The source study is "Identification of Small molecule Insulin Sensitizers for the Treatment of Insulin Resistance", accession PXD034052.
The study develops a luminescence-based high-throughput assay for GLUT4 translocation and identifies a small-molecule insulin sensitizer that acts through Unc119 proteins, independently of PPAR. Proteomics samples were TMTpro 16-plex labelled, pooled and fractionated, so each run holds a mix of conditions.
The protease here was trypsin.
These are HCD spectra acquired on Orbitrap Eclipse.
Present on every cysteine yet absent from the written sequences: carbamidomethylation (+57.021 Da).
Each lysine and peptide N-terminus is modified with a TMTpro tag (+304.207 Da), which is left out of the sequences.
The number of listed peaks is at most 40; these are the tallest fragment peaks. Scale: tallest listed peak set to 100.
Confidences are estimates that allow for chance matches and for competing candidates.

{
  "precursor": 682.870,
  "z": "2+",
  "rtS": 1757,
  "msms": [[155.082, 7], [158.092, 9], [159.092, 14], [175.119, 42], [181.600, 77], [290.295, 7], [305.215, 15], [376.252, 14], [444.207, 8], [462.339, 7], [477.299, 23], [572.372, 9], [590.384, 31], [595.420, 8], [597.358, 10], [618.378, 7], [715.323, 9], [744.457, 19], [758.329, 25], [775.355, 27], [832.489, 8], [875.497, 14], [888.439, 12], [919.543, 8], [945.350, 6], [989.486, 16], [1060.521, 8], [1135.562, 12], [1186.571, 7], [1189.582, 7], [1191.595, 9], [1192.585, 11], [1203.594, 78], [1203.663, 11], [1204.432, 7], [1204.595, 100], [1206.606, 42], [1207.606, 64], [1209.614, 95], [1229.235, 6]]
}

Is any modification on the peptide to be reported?
The answer is no.

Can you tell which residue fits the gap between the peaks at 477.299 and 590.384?
Observed difference: 113.085. Matching residue: leucine or isoleucine (L/I). Residue mass: 113.084.

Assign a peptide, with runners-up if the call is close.
1. ATLPGMWER	99%

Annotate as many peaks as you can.
175.119 [y1]; 775.355 [y6]; 888.439 [y7]; 989.486 [y8]; 376.252 [b1]; 477.299 [b2]; 590.384 [b3]; 744.457 [b5]; 875.497 [b6]; 158.092 [y1-NH3]; 758.329 [y6-NH3]; 572.372 [b3-H2O]; 159.092 [immonium W]; 305.215 [intact tag]

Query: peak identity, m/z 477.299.
m/z 477.299 corresponds to b2, i.e. the first 2 residues (AT), charge 1+.

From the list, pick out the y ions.
y1, y6, y7 and y8.

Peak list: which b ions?
b1, b2, b3, b5 and b6.

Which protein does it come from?
Kynurenine--oxoglutarate transaminase 3 (Kyat3, Q71RI9), residues 264 to 272.